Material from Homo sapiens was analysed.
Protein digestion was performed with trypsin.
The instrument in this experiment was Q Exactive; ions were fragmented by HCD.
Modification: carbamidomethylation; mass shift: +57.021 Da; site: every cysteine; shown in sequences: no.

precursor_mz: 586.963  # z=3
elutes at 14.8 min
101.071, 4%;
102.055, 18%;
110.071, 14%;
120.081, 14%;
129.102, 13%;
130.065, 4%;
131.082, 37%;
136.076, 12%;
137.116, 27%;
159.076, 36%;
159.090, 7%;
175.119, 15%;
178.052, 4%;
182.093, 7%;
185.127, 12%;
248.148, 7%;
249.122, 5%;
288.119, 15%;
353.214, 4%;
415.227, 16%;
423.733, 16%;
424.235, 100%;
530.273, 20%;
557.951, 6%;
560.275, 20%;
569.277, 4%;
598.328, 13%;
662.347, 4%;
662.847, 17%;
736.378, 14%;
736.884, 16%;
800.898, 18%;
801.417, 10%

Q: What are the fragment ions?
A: {"102.06": "imm E", "120.08": "imm F", "131.08": "a2", "159.08": "b2", "185.13": "y1", "288.12": "b3", "415.23": "y7-H2O²⁺", "424.24": "y7²⁺", "530.27": "y9²⁺", "557.95": "y14³⁺", "598.33": "y10²⁺", "662.85": "y11²⁺", "736.38": "y12²⁺", "736.88": "y12²⁺ M+1", "800.90": "y13²⁺"}

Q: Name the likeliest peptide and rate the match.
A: SAEFEK[Label:13C(6)15N(2)]PDPTR[Label:13C(6)15N(4)]NPSR[Label:13C(6)15N(4)]
ID confidence: almost certain